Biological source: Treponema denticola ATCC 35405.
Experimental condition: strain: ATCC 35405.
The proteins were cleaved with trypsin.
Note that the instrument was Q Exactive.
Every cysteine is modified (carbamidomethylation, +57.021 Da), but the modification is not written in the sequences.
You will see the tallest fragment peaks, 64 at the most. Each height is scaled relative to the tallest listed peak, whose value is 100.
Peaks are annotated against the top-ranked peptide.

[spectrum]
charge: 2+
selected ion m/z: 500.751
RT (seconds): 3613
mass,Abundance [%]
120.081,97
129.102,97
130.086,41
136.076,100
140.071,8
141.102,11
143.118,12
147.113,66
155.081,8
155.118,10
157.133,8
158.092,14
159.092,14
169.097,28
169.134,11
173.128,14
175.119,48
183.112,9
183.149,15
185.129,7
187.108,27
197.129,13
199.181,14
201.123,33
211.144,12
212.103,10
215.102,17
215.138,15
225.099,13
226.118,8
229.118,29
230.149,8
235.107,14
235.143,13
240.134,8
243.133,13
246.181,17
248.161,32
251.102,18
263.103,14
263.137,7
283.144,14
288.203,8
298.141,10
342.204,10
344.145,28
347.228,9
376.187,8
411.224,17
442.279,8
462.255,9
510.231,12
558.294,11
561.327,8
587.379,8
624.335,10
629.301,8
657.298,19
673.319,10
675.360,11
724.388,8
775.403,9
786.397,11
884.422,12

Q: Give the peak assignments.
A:
147.113 → y1
248.161 → y2
411.224 → y3
558.294 → y4
673.319 → y5
786.397 → y6
215.102 → b2
129.102 → y1-H2O
130.086 → y1-NH3
230.149 → y2-H2O
187.108 → a2
344.145 → int DLD
376.187 → int LDF
120.081 → imm(F)
136.076 → imm(Y)

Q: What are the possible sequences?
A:
* VDLDFYTK, confident

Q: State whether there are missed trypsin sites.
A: Missed sites: 0.

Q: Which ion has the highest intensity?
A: That peak, m/z 136.076, is imm(Y): the immonium ion of tyrosine.